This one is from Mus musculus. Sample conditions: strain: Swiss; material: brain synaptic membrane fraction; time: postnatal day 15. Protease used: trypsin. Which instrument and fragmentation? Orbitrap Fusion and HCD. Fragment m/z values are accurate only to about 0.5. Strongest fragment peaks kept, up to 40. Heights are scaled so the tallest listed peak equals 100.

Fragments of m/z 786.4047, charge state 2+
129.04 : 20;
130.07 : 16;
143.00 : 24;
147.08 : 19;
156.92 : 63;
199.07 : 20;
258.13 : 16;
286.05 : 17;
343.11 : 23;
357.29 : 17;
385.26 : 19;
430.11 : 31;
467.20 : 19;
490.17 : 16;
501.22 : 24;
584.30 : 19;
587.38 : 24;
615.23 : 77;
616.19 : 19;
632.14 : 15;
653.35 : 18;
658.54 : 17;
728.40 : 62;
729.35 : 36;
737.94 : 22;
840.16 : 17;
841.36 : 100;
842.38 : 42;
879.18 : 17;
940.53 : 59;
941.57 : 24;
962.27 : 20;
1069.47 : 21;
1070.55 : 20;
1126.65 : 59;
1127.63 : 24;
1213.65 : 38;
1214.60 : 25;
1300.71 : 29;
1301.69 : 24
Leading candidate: AAESSGEVLINASPAR [99%]
Elemental formula: C65H110N20O25
Calculated monoisotopic mass: 1570.7951 Da
Mass error: -0.2 ppm
Matched intensity: 70%
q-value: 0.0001
Source protein: IQ motif and SEC7 domain-containing protein 3 (Iqsec3, Q3UHJ6)
Protein's organism: Mus musculus
Observed mass: 1570.795 Da
Order taken from the database: P14-R16
Fragment ions:
- 143.00: b(2)
- 156.92: y(1)-18
- 343.11: y(3)
- 430.11: y(4)
- 501.22: y(5)
- 615.23: y(6)
- 616.19: y(6) M+1
- 632.14: b(7)
- 728.40: y(7)
- 729.35: y(7) M+1
- 841.36: y(8)
- 842.38: y(8) M+1
- 940.53: y(9)
- 941.57: y(9) M+1
- 1069.47: y(10)
- 1126.65: y(11)
- 1127.63: y(11) M+1
- 1213.65: y(12)
- 1214.60: y(12) M+1
- 1300.71: y(13)
- 1301.69: y(13) M+1